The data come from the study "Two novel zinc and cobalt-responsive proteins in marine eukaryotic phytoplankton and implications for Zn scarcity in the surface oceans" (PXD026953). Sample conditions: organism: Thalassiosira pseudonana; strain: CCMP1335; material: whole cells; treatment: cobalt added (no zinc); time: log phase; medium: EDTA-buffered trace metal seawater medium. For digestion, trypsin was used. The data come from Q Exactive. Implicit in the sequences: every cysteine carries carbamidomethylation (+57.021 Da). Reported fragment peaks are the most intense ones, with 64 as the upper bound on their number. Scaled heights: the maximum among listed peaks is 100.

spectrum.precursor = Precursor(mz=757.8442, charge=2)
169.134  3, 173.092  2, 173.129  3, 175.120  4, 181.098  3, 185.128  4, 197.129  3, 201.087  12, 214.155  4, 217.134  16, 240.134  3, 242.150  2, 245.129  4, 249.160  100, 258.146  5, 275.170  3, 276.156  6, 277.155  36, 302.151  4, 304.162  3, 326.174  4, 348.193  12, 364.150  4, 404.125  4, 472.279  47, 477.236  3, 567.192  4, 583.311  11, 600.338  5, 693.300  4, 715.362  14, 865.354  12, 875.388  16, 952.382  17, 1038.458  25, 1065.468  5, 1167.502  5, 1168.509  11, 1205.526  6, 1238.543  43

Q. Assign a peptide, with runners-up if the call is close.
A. YIAEYCDQPVEK, near certain, 99%

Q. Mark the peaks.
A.
169.134 int PV-28
173.092 int AE-28
185.128 int IA
197.129 int PV
201.087 int AE
249.160 a2
258.146 y2-18
276.156 y2
277.155 b2
326.174 int PVE
348.193 b3
364.150 int AEY
404.125 int CDQ
472.279 y4
477.236 b4
567.192 int YCDQ
583.311 y5-17
600.338 y5
715.362 y6
875.388 y7
1038.458 y8
1167.502 y9
1238.543 y10